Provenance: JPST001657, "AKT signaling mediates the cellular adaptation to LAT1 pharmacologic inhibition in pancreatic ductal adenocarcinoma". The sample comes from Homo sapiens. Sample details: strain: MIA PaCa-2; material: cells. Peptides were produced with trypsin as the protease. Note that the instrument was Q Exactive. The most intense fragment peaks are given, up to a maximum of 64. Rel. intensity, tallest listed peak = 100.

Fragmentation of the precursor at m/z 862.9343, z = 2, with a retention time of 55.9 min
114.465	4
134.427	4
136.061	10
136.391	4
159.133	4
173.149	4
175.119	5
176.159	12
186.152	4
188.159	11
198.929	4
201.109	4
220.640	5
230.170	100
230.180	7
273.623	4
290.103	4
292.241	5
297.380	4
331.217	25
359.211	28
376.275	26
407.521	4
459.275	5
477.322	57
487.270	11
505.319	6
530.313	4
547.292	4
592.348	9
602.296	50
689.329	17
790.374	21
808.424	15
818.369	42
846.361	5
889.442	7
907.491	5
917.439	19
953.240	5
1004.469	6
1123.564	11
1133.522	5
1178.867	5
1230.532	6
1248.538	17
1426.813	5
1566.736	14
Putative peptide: (+229.16)-EQDSEVSEDTK(+229.16)
Match confidence: 99%
Mods: a TMT 6/10/11-plex tag on the N-terminus and a TMT 6/10/11-plex tag on K11; Chemical formula: C65[13C]8H119N15[15N]2O30; Calculated mass: 1723.8518 Da; Cleavages seen: 10 of 10; From protein: SWI/SNF complex subunit SMARCC1 (SMARCC1, Q92922); Location: 819-829; Organism: Homo sapiens
Interpreted peaks: [(230.170, "tag ion"), (331.217, "a1"), (359.211, "b1"), (376.275, "y1"), (459.275, "a2"), (477.322, "y2"), (487.270, "b2"), (592.348, "y3"), (602.296, "b3"), (689.329, "b4"), (790.374, "a5"), (808.424, "y5"), (818.369, "b5"), (889.442, "a6"), (907.491, "y6"), (917.439, "b6"), (1004.469, "b7"), (1123.564, "y8"), (1133.522, "b8"), (1230.532, "b9-H2O"), (1248.538, "b9")]